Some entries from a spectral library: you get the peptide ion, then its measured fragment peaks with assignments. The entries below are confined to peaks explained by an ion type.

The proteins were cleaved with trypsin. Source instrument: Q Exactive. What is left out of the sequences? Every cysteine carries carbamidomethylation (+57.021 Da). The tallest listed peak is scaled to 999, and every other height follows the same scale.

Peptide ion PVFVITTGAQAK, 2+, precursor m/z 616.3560
86.10 273 imm. L/I
101.07 31 imm. Q
120.08 58 imm. F
129.10 58 y1-H2O
130.09 31 y1-NH3
147.11 45 y1
169.13 999 a2
197.13 679 b2
218.15 25 y2
219.15 105 int. VF-CO
247.14 112 int. VF
329.18 32 y3-NH3
344.20 274 b3
474.27 47 y5
575.31 50 y6
676.36 208 y7
772.41 140 y8-NH3
789.45 184 y8
888.52 107 y9
1035.59 208 y10
1134.65 31 y11
Conf.: very high

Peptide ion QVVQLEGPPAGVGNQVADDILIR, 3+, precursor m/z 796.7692
171.11 80 int. VA
172.07 78 int. GN
175.12 468 y1
200.14 284 a2
228.13 473 b2
242.15 68 int. QL
243.11 119 int. NQ
266.15 85 int. PPA
288.20 155 y2
300.13 147 int. GNQ
309.19 92 b3-H2O
310.18 108 b3-NH3
323.17 138 int. GPPA
327.20 219 b3
371.19 69 int. QLE
401.29 184 y3
422.24 100 int. PPAGV
437.25 65 b4-H2O
438.23 147 b4-NH3
455.26 124 b4
479.26 105 int. PPAGVG
514.37 347 y4
551.32 115 b5-NH3
568.35 115 b5
629.40 301 y5
697.39 116 b6
736.40 99 b7-H2O
737.38 69 b7-NH3
744.43 259 y6
754.41 236 b7
815.46 999 y7
914.53 596 y8
1019.55 71 b10
1025.56 87 y9-NH3
1042.59 100 y9
1076.57 125 b11
1156.63 97 y10
1196.63 120 y11-NH3
1213.65 314 y11
1369.74 77 y13
1370.75 80 y13 isotope
Conf.: very high